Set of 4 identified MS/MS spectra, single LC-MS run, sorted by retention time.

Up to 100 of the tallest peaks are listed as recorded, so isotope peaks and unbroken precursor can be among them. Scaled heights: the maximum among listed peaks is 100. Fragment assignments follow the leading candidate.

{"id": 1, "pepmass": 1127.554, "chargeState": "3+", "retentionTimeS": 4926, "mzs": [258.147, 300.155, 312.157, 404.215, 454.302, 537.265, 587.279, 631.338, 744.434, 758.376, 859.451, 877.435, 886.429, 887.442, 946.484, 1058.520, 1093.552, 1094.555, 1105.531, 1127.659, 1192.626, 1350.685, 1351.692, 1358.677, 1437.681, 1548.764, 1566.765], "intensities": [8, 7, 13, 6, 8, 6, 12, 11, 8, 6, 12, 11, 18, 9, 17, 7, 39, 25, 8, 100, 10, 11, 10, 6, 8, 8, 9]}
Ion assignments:
y3 +QEK 404.215
y5 +NL 631.338
y6 +I 744.434
y7 +D 859.451
y8 +S 946.484
y9 +F 1093.552
y10 +V 1192.626
y12 +GT 1350.685
y14 +ES 1566.765
b3 +GLE 300.155
b7 758.376
b8 +Q 886.429
y2-H2O 258.147
y14-H2O 1548.764
internal PVD 312.157
internal PVDFQ 587.279
y9 isotope 1094.555
y12 isotope 1351.692
Best match: GLEPVDFQPQAGFAAEGVESGTVFSDINLQEK as its M+1 isotope, probability 0.90
Chemical formula: C150H227N37O52 | Monoisotopic mass: 3378.6256 Da | Intensity explained: 59% | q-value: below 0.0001

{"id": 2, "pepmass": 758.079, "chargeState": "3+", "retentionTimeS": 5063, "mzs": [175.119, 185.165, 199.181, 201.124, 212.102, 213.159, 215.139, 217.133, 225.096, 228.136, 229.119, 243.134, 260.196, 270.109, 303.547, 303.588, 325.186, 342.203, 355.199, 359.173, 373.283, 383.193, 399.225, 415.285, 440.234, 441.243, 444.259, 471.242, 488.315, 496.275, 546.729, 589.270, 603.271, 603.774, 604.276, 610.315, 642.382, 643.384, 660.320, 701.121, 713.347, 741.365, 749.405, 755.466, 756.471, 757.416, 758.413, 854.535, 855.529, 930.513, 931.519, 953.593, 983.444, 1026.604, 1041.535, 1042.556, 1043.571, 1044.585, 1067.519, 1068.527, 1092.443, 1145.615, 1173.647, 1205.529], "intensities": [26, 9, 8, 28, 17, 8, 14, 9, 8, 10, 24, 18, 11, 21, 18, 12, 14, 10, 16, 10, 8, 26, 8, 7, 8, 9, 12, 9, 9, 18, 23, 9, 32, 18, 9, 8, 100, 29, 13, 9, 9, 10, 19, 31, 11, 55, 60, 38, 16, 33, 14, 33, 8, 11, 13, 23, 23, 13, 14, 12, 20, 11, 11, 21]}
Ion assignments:
y2 +IK 260.196
y3 +I 373.283
y6 +PGD 642.382
y7 +L 755.466
y8 +V 854.535
y9 +V 953.593
b9 1092.443
b9++ 546.729
b10 +L 1205.529
b10++ 603.271
internal PGD 270.109
internal DII 342.203
internal LPGD 383.193
internal GDII 399.225
internal DIEL 471.242
internal PGDII 496.275
b10++ isotope 603.774
b10++ 2nd isotope 604.276
y6 isotope 643.384
y7 isotope 756.471
Best match: ENM(+15.99)TDKDIELLVVLPGDIIK as its M+1 isotope, probability 0.90
Chemical formula: C100H171N23O34S | Monoisotopic mass: 2270.2080 Da | Intensity explained: 41% | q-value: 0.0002

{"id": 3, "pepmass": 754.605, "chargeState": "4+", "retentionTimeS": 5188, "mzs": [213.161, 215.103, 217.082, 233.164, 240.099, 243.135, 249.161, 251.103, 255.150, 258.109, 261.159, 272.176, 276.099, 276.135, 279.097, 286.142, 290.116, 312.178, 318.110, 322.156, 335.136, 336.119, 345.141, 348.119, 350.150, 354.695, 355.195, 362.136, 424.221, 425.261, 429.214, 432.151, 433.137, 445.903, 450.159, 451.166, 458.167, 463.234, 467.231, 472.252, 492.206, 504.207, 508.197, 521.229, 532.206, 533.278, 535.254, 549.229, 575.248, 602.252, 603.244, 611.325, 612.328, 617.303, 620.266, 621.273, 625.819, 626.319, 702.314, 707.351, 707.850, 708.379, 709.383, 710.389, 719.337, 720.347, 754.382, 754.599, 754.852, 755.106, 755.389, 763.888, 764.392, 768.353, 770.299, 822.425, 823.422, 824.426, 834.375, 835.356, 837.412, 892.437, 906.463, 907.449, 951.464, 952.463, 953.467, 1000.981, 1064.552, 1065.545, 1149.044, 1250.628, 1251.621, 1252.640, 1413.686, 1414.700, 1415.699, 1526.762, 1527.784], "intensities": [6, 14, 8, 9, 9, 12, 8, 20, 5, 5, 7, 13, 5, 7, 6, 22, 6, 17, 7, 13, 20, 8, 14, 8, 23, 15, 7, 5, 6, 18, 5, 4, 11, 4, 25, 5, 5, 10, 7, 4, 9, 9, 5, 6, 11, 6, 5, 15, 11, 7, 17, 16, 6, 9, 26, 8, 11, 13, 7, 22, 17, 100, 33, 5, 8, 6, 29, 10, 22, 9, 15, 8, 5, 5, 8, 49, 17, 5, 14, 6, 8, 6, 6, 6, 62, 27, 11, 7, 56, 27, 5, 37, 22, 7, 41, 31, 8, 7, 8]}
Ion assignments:
y2 +HR 312.178
y3 +I 425.261
y5 +GE 611.325
y6 +P 708.379
y6++ 354.695
y7 +N 822.425
y8 +E 951.464
y9 +L 1064.552
y10 +W 1250.628
y10++ 625.819
y11 +Y 1413.686
y11++ 707.351
y12 +I 1526.762
y12++ 763.888
b3 +NGY 335.136
b4 +D 450.159
b5 +V 549.229
b6 +A 620.266
b7 +V 719.337
b8 +D 834.375
y8-H2O++ 467.231
y10-NH3++ 617.303
y14-H2O++ 892.437
y16-NH3++ 1000.981
b3-NH3 318.110
b4-H2O 432.151
b4-NH3 433.137
b5-NH3 532.206
b6-H2O 602.252
b6-NH3 603.244
b7-NH3 702.314
internal DV 215.103
internal SE 217.082
internal FI-CO 233.164
internal EQ-H2O 240.099
internal LE 243.135
internal YS 251.103
internal EQ 258.109
internal FI 261.159
internal QF 276.135
internal YD 279.097
internal DVA 286.142
internal YW-CO 322.156
internal GYD 336.119
internal SEQ 345.141
internal YW 350.150
internal FIY 424.221
internal WLE 429.214
internal IYW 463.234
internal SEQF 492.206
y6++ isotope 355.195
b4 isotope 451.166
y5 isotope 612.328
b6 isotope 621.273
y10++ isotope 626.319
y11++ isotope 707.850
y6 isotope 709.383
y6 2nd isotope 710.389
y12++ isotope 764.392
y7 isotope 823.422
y7 2nd isotope 824.426
y8 isotope 952.463
y8 2nd isotope 953.467
y10 isotope 1251.621
y11 isotope 1414.700
y11 2nd isotope 1415.699
Best match: NGYDVAVDYSEQFIYWLENPGEIHR as its M+1 isotope, probability 0.98
Chemical formula: C138H192N34O43 | Monoisotopic mass: 3013.3883 Da | Intensity explained: 79% | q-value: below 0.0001

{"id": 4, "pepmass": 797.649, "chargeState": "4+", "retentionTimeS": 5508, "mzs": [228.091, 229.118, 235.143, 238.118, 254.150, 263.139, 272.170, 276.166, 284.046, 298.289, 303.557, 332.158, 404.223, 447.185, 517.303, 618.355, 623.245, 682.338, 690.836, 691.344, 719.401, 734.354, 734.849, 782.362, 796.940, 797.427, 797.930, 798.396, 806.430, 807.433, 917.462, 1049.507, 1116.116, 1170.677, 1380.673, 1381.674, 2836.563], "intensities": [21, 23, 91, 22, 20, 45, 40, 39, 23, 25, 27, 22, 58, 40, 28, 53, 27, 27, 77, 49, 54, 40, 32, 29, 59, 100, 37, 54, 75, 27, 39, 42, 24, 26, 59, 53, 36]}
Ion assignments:
y2 +TR 276.166
y3 +Q 404.223
y4 +L 517.303
y5 +T 618.355
y6 +T 719.401
y7 +S 806.430
y9 +DQ 1049.507
y12 +PFS 1380.673
y12++ 690.836
y13++ +S 734.354
b2 +YV 263.139
y8-NH3 917.462
a2 235.143
internal SPF 332.158
internal PFSD 447.185
y12++ isotope 691.344
y13++ isotope 734.849
y7 isotope 807.433
y12 isotope 1381.674
Best match: YVTEIVMSIVTTFFSSPFSDQSTTLQTR as its M+2 isotope, probability 0.90
Chemical formula: C143H221N33O47S | Monoisotopic mass: 3184.5638 Da | Intensity explained: 60% | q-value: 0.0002

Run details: Species of origin: Bos taurus. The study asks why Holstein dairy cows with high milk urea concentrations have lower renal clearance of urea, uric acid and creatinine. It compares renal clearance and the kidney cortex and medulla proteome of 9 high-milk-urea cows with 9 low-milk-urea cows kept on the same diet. Recorded for this sample: strain: German Holstein; material: kidney cortex and medulla; medium: total mixed ration, 15% crude protein. The digestion used trypsin. Spectra from Q Exactive HF.